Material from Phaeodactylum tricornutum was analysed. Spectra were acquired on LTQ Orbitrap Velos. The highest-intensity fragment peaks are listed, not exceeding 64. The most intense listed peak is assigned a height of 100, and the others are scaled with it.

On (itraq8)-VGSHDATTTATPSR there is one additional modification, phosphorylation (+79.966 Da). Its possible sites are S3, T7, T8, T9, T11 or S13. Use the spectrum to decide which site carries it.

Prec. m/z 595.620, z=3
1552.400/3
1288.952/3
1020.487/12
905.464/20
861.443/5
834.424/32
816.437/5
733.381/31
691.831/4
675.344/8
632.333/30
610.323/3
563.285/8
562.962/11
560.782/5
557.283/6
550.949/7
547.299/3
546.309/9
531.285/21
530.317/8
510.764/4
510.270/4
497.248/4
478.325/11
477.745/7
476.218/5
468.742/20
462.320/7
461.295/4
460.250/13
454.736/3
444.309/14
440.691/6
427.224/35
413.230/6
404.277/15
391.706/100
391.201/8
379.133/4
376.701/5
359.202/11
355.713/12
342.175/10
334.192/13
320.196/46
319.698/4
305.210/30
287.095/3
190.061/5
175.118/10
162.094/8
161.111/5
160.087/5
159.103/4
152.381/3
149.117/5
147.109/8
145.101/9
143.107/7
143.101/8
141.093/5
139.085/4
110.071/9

y8 at 834.424, y9 at 905.464 and y10 at 1020.487: consistent with S3, not with T7. The signal assigned to y7 at 733.381, y8 at 834.424 and y9 at 905.464 is compatible with S3 and not with T8. The assignment to S3 agrees with y6 at 632.333, y7 at 733.381 and y8 at 834.424, while the assignment to T9 does not. The modified site is S3, giving (itraq8)-VGS(ph)HDATTTATPSR.

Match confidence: very high
Fragment assignments: [(175.118, "y1"), (359.202, "y3"), (460.250, "y4"), (531.285, "y5"), (632.333, "y6"), (733.381, "y7"), (834.424, "y8"), (905.464, "y9"), (1020.487, "y10"), (404.277, "b1"), (461.295, "b2"), (440.691, "b5++"), (476.218, "b6++"), (342.175, "y3-NH3"), (530.317, "b3-H3PO4"), (334.192, "b4-H3PO4++"), (391.706, "b5-H3PO4++"), (427.224, "b6-H3PO4++"), (477.745, "b7-H3PO4++"), (562.962, "precursor-H3PO4+++"), (110.071, "imm. H"), (305.210, "whole tag")]